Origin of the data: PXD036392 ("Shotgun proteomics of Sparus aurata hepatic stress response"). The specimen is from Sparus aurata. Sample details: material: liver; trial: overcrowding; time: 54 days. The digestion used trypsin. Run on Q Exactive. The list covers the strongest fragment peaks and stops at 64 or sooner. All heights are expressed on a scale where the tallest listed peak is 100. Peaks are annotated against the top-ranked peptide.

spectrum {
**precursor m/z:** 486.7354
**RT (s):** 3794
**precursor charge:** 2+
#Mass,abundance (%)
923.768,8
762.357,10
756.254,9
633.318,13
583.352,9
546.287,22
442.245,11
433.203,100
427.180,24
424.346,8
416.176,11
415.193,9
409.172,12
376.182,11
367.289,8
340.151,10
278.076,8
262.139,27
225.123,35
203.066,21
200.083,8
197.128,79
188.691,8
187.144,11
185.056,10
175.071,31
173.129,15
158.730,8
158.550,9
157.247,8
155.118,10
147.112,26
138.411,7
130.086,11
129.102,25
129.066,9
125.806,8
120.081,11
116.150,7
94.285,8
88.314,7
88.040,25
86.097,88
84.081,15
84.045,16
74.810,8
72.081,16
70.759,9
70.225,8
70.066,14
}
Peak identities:
y1	147.112
y2	262.139
y3	376.182
y4	433.203
y5	546.287
y6	633.318
b2	225.123
b3	340.151
b4	427.180
y1-H2O	129.102
y1-NH3	130.086
y4-H2O	415.193
y4-NH3	416.176
b4-H2O	409.172
a1	84.045
a2	197.128
DS-CO internal	175.071
DS-H2O internal	185.056
DS internal	203.066
imm. K-NH3	84.081
imm. L/I	86.097
imm. D	88.040
What it could be:
* [Gln->pyro-Glu]-QLDSLGNDK | near certain, 99%
Modifications: cyclisation to pyroglutamate on the N-terminus
Chemical formula: C40H65N11O17
Theoretical neutral mass: 971.4560 Da
Share of listed intensity explained: 71%
Bond coverage: 7 of 8
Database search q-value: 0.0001
Precursor neutral mass: 971.456 Da
Order not fixed by the main ion series: Q1-L2